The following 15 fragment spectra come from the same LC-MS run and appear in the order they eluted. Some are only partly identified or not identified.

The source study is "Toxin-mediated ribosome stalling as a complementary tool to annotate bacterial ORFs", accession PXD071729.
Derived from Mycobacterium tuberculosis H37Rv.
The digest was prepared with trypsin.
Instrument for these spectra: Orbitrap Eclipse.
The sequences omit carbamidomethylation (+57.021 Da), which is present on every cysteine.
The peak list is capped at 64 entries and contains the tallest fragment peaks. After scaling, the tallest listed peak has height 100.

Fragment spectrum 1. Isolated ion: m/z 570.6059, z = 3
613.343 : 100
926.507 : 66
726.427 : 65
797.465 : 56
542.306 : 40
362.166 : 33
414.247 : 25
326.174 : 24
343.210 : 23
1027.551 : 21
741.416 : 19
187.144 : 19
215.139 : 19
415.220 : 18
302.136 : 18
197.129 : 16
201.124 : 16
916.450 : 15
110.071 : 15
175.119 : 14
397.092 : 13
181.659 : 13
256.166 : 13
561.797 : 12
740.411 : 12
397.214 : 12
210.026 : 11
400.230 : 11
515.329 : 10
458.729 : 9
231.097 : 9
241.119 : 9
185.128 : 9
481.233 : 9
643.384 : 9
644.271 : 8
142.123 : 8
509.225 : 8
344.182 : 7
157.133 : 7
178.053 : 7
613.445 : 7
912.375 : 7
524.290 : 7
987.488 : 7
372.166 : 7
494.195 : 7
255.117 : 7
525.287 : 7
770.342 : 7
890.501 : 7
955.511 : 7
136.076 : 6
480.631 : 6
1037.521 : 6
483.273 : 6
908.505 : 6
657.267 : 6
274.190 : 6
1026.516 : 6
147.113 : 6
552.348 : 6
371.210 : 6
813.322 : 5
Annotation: 147.113: y1, 916.450: y8, 458.729: y8^2+, 987.488: y9, 372.166: b3, 509.225: b4, 255.117: b4^2+, 362.166: b6^2+, 644.271: b12^2+, 481.233: a4, 110.071: imm H, 136.076: imm Y
Sequences that fit:
1. HYAHVDAP[+15.9949]GHADYIK (prob. 0.30)

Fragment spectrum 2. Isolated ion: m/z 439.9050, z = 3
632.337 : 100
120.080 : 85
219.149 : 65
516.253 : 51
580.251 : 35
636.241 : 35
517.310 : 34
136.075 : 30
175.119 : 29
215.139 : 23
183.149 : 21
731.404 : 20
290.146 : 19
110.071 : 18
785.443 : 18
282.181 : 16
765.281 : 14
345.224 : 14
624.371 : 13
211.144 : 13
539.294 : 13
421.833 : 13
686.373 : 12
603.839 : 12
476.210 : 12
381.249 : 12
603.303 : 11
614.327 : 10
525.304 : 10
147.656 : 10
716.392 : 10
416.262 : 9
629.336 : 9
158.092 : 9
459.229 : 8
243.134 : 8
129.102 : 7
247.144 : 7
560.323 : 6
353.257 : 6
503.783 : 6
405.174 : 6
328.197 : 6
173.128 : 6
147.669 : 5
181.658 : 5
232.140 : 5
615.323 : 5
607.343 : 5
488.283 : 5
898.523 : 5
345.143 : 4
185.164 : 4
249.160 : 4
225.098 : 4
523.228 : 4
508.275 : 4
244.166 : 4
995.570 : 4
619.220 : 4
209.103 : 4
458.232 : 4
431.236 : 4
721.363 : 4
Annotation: 175.119: y1, 232.140: y2, 523.228: y5, 580.251: y6, 525.304: b5, 624.371: b6, 158.092: y1-17, 459.229: y5-64, 516.253: y6-64, 629.336: y7-64, 508.275: b5-17, 607.343: b6-17
Sequences that fit:
1. DKPLAVIGGSM[+15.9949]GR as its M+1 isotope (prob. 0.90)

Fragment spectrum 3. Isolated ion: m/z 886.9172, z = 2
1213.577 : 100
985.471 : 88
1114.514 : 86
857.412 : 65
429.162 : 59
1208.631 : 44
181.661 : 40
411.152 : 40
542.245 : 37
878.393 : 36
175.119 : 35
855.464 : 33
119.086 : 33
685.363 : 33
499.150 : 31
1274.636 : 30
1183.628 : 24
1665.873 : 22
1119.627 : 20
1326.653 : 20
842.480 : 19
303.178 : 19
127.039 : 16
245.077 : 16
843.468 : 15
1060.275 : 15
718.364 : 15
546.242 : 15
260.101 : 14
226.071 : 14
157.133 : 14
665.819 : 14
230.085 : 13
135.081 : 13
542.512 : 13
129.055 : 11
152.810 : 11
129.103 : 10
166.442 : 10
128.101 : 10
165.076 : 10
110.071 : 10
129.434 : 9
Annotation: 175.119: y1, 303.178: y3, 685.363: y7, 857.412: y9, 985.471: y11, 1114.514: y12, 1213.577: y13, 245.077: b2, 429.162: b4-18, 542.245: b5-18
Sequences that fit:
1. DETTIVEGAGDT[-18.0106]DAIAGR (prob. 0.45)
2. DETTIVEGAGDTD[-18.0106]AIAGR (prob. 0.40)

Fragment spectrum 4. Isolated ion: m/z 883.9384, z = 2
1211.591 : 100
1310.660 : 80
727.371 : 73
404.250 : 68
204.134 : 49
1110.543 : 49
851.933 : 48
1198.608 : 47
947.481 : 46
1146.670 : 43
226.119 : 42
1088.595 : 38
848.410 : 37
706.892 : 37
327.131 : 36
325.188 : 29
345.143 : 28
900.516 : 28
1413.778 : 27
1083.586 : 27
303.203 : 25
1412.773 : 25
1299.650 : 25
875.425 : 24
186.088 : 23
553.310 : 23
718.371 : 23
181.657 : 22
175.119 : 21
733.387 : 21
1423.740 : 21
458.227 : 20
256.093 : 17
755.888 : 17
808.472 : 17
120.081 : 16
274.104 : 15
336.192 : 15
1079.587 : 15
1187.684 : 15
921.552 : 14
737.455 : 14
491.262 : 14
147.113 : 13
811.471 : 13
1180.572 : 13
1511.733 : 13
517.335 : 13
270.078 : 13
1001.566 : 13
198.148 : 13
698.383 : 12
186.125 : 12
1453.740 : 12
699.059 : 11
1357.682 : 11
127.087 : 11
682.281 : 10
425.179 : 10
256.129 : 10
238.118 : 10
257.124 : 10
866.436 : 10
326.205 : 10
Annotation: 147.113: y1, 204.134: y2, 303.203: y3, 404.250: y4, 517.335: y5, 811.471: y7, 1083.586: y10, 1198.608: y11, 1299.650: y12, 1453.740: y14, 727.371: y14^2+, 755.888: y15^2+, 186.088: b2, 257.124: b3, 186.125: y2-18, 718.371: y14-18^2+, 875.425: precursor-17^2+, 226.119: internal-AGP, 238.118: internal-PGT-18, 256.093: internal-GTN[+0.9840]-18, 256.129: internal-PGT, 274.104: internal-GTN[+0.9840], 120.081: imm F
Sequences that fit:
1. ANAGPGTN[+0.9840]GSQFFITVGK (prob. 0.99)

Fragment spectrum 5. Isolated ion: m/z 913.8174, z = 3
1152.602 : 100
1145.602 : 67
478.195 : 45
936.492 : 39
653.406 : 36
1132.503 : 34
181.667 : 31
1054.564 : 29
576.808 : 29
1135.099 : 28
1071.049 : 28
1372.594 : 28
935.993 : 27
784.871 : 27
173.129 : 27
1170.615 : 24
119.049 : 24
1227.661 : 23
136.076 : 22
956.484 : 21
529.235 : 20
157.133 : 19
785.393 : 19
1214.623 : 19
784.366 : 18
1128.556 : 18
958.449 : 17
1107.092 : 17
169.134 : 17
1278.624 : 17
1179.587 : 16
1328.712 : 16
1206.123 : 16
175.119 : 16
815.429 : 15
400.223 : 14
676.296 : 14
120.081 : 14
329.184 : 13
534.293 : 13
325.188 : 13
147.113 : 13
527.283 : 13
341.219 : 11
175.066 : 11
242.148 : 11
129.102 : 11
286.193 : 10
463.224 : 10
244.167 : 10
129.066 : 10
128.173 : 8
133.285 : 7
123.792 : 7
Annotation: 147.113: y1, 244.167: y2, 341.219: y3, 653.406: y6, 1227.661: y11, 1328.712: y12, 815.429: y15^2+, 935.993: y18^2+, 1135.099: y22^2+, 1170.615: y23^2+, 1206.123: y24^2+, 329.184: b3, 400.223: b4, 129.102: y1-18, 173.129: a2, 242.148: internal-AGL, 936.492: y18^2+ 13C
Sequences that fit:
1. SLQAAGLEVGAISDVTPQPHN[+0.9840]GVRPPK (prob. 0.90)

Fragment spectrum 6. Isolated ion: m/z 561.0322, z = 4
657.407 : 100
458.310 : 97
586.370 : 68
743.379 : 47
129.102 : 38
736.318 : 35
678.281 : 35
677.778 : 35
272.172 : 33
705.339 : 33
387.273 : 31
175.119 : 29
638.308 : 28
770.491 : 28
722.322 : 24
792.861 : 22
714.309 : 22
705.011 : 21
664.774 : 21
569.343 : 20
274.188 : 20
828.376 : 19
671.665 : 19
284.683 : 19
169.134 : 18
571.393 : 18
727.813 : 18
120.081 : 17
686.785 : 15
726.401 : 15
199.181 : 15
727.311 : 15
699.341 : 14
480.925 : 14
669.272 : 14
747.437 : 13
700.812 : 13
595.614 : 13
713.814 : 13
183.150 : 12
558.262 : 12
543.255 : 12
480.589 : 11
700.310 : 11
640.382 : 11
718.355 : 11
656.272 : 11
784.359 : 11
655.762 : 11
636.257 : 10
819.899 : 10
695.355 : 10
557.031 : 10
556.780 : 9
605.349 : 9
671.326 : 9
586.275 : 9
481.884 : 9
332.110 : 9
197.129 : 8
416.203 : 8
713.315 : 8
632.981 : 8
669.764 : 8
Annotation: 175.119: y1, 274.188: y2, 387.273: y3, 458.310: y4, 586.370: y5, 657.407: y6, 770.491: y7, 636.257: b13^2+, 686.785: b14^2+, 736.318: b15^2+, 792.861: b16^2+, 828.376: b17^2+, 569.343: y5-17, 640.382: y6-17, 677.778: b14-18^2+, 727.311: b15-18^2+, 556.780: precursor-17^4+, 332.110: internal-TDD, 557.031: precursor-17^4+ 13C, 678.281: b14-18^2+ 13C, 727.813: b15-18^2+ 13C
Sequences that fit:
1. KTDDVAGDGTTTATVLAQALVR with a calcium ion in place of two protons (+37.947 Da) (unlocalised) (prob. 0.40)

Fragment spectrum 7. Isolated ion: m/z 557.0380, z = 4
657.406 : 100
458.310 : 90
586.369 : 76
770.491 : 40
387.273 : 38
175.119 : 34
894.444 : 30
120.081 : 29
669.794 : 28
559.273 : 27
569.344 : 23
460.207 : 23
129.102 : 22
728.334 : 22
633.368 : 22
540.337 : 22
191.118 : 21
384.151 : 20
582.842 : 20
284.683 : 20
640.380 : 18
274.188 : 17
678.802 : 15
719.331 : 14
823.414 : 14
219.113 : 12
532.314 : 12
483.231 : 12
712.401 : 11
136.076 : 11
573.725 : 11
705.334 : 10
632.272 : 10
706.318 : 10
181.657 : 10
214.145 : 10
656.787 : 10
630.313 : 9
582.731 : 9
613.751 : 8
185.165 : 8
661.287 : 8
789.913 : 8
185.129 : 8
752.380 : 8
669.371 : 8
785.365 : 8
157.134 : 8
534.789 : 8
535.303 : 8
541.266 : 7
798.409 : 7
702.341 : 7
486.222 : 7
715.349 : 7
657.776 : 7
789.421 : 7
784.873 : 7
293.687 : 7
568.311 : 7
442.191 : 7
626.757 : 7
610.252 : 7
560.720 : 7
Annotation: no assignments
Sequences that fit: unknown

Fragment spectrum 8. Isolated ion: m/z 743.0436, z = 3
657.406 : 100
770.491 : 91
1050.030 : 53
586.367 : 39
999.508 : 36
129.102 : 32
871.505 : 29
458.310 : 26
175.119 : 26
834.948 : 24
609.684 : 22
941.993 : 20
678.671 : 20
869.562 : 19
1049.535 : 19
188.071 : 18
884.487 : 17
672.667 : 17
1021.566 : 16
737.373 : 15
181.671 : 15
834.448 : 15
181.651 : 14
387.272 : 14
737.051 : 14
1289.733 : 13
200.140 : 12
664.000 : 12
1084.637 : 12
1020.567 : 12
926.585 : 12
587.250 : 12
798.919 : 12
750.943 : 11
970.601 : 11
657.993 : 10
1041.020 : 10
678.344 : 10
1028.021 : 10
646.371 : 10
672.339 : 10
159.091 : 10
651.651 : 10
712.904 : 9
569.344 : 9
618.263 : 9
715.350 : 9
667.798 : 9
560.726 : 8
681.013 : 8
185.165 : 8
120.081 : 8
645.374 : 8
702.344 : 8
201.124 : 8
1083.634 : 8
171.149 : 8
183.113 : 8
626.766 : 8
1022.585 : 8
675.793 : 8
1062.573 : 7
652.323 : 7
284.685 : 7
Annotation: 175.119: y1, 387.272: y3, 458.310: y4, 586.367: y5, 657.406: y6, 770.491: y7, 869.562: y8, 970.601: y9, 941.993: y19^2+, 999.508: y20^2+, 1050.030: y21^2+, 569.344: y5-17, 1041.020: y21-18^2+, 737.051: precursor-18^3+, 737.373: precursor-17^3+, 183.113: internal-TV-18, 201.124: internal-TV
Sequences that fit:
1. KTDDVAGDGTTTATVLAQALVR, carrying an aluminium ion in place of three protons (+23.958 Da) at an undetermined site (prob. 0.90)

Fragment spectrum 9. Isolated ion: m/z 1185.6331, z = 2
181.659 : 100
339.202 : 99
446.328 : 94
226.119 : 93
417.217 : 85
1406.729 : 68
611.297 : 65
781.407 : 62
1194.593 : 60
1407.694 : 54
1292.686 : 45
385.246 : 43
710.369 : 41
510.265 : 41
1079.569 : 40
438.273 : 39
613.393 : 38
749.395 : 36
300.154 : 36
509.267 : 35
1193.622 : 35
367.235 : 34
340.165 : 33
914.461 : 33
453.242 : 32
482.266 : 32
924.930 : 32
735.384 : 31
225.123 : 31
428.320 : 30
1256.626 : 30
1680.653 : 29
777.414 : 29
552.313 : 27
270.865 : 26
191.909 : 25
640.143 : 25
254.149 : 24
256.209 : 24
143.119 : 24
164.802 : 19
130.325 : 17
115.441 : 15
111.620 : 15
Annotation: 417.217: y4, 611.297: y6, 710.369: y7, 781.407: y8, 1079.569: y12, 1193.622: y13, 1292.686: y14, 1406.729: y15, 300.154: b3, 225.123: b2-18, 509.267: b5-18, 510.265: b5-17, 735.384: b7-17, 339.202: internal-PQI, 340.165: internal-NPQ, 438.273: internal-PQIV, 552.313: internal-PQIVN
Sequences that fit:
1. ELGLNPQIVNVNGGAIAVGHPLGM (prob. 0.90)

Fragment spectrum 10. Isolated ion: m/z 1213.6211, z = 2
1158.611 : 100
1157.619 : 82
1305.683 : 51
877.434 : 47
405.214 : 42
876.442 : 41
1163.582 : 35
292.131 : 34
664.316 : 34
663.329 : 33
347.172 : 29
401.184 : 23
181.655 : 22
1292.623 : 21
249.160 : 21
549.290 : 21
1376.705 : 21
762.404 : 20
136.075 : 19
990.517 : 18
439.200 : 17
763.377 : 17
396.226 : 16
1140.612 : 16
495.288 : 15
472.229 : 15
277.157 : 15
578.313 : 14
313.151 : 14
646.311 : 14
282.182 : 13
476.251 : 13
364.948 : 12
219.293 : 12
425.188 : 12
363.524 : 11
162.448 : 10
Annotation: 549.290: y5, 663.329: y6, 762.404: y7, 877.434: y8, 990.517: y9, 1158.611: y11, 1305.683: y12, 1376.705: y13, 277.157: b2, 405.214: b3, 646.311: y6-17, 1140.612: y11-18, 249.160: a2, 282.182: internal-PAI, 292.131: internal-YQ, 347.172: internal-QFA, 439.200: internal-YQF, 136.075: imm Y
Sequences that fit:
1. LYQFAAAGDLAFPAIN[+0.9840]VNDSVTK (prob. 0.60)
2. LYQFAAAGDLAFPAINVN[+0.9840]DSVTK (prob. 0.30)

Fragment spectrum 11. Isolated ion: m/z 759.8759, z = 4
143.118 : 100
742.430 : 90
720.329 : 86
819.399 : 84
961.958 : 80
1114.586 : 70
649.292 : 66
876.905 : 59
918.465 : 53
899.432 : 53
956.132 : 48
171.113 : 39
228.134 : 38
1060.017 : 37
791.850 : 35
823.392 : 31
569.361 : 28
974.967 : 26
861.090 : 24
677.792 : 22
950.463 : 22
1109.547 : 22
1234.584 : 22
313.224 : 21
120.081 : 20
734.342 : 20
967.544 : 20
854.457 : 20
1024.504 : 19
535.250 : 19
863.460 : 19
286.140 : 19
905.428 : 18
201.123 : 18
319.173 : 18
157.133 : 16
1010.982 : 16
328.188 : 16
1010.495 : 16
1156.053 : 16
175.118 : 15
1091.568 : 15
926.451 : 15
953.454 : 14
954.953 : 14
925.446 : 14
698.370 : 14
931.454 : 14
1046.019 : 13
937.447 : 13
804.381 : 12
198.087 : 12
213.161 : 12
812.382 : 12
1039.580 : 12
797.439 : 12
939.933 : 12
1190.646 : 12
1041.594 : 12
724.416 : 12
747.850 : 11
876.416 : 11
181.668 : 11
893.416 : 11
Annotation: 175.118: y1, 319.173: y3, 535.250: y5, 649.292: y6, 720.329: y7, 819.399: y8, 918.465: y9, 1114.586: y11, 905.428: y18^2+, 954.953: y19^2+, 1234.584: y25^2+, 171.113: b2, 228.134: b3, 143.118: a2, 286.140: internal-GID
Sequences that fit:
1. AVGIDLGTTNSVVSVLEGGDPVVVANSEGSR with a calcium ion in place of two protons (+37.947 Da); the site is not settled (prob. 0.40)

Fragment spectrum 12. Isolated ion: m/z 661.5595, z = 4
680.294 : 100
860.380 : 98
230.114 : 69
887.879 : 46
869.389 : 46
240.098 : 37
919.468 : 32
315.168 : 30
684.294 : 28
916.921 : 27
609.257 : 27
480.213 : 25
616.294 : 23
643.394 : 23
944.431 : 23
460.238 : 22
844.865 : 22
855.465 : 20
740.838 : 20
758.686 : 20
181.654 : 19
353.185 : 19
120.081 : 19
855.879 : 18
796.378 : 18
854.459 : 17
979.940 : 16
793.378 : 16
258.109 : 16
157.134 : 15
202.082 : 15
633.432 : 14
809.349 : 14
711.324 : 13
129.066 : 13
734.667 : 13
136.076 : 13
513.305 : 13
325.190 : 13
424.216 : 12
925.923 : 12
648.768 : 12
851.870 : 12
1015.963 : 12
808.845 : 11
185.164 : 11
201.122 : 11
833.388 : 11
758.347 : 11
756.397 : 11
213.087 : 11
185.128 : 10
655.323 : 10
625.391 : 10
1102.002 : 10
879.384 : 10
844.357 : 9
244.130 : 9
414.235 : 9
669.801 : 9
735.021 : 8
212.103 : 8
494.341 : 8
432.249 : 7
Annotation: 480.213: y4, 609.257: y5, 680.294: y6, 793.378: y7, 808.845: y15^2+, 844.357: y16^2+, 887.879: y17^2+, 944.431: y18^2+, 979.940: y19^2+, 258.109: b2, 756.397: b8, 244.130: y2-18, 616.294: y6-64, 855.879: y17-64^2+, 240.098: b2-18, 353.185: b3-18, 424.216: b4-18, 230.114: a2, 315.168: internal-AATA, 809.349: y15^2+ 13C
Sequences that fit:
1. EQIAATAAISAGDQSIGDLIAEAM[+15.9949]DK and a calcium ion in place of two protons (+37.947 Da), position not fixed by the fragments (prob. 0.40)

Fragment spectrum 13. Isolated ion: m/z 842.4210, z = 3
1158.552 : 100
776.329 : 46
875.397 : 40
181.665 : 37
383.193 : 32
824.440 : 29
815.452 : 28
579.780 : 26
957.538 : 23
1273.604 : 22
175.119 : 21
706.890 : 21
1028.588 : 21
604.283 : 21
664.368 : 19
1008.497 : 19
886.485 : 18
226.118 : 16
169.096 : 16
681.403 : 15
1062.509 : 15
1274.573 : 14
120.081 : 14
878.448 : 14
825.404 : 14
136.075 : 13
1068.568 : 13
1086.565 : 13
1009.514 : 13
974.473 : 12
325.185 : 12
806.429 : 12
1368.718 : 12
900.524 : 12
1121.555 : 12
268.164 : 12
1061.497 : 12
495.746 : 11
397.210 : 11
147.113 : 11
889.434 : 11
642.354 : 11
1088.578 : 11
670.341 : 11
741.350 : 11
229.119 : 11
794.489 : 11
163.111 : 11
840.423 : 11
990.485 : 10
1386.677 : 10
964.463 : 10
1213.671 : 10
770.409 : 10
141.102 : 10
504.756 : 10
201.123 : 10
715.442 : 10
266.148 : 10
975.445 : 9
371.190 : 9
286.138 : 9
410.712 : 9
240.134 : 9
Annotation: 175.119: y1, 604.283: y4, 776.329: y6, 875.397: y7, 974.473: y8, 1061.497: y9, 1158.552: y10, 579.780: y10^2+, 1386.677: y12, 169.096: b2, 268.164: b3, 383.193: b4, 664.368: b7, 1008.497: b11-18, 141.102: a2, 201.123: internal-LD-28, 229.119: internal-LD, 286.138: internal-AVD, 371.190: internal-VVGD, 397.210: internal-DPLA, 136.075: imm Y, 1062.509: y9 13C
Sequences that fit:
1. PAVDPLASSSTILDPSVVGDEHYR (prob. 0.99)

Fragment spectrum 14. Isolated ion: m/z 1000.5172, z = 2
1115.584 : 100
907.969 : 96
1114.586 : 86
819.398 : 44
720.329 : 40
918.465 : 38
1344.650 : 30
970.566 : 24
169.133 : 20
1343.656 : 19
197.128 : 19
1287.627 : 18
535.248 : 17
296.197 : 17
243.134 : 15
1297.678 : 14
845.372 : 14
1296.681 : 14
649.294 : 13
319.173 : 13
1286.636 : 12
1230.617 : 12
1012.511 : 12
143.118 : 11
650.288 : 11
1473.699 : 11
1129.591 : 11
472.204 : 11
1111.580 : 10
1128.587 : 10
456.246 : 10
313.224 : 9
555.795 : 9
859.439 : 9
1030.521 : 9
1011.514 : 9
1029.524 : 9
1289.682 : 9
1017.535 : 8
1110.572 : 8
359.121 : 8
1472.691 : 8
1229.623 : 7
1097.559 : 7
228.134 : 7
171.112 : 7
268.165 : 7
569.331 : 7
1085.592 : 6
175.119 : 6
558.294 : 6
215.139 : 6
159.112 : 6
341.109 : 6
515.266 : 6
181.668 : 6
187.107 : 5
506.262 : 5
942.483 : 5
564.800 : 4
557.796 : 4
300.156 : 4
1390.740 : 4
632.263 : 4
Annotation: 171.112: b2, 228.134: b3, 456.246: b5, 569.331: b6, 942.483: b10, 1029.524: b11, 1128.587: b12, 1011.514: b11-18, 1110.572: b12-18, 1111.580: b12-17, 1296.681: b14-18, 1297.678: b14-17, 143.118: a2, 1030.521: b11 13C, 1129.591: b12 13C
Sequences that fit:
1. AVGIDLGTTNSVVSVLEGGDP (prob. 0.85)

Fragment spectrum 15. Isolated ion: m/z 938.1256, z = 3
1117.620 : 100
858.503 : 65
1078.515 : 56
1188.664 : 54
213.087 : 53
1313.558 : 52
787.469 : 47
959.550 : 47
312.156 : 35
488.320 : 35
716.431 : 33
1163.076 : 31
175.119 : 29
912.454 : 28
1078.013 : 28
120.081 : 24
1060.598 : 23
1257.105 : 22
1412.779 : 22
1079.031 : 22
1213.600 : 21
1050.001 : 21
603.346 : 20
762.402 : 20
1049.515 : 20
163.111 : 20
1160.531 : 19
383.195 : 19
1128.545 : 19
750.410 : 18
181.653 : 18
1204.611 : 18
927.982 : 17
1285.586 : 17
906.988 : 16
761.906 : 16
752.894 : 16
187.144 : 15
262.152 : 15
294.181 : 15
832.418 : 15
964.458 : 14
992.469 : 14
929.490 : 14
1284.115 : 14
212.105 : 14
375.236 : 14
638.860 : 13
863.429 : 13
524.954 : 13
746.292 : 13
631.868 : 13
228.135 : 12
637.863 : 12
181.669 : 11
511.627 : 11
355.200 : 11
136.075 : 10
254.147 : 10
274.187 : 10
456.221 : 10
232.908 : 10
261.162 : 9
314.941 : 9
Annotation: 175.119: y1, 262.152: y2, 375.236: y3, 488.320: y4, 603.346: y5, 716.431: y6, 787.469: y7, 858.503: y8, 959.550: y9, 1060.598: y10, 1117.620: y11, 1188.664: y12, 750.410: y15^2+, 1049.515: y21^2+, 1078.013: y22^2+, 1163.076: y24^2+, 1213.600: y25^2+, 1257.105: y26^2+, 1313.558: b14, 213.087: internal-PD, 228.135: internal-GLG, 312.156: internal-PDV, 383.195: internal-APDV, 120.081: imm F, 1078.515: y22^2+ 13C
Sequences that fit:
1. EGLSTGLGDEGGFAPDVAGTTAALDLISR + a sodium ion in place of a proton (+21.982 Da) (site open) (prob. 0.90)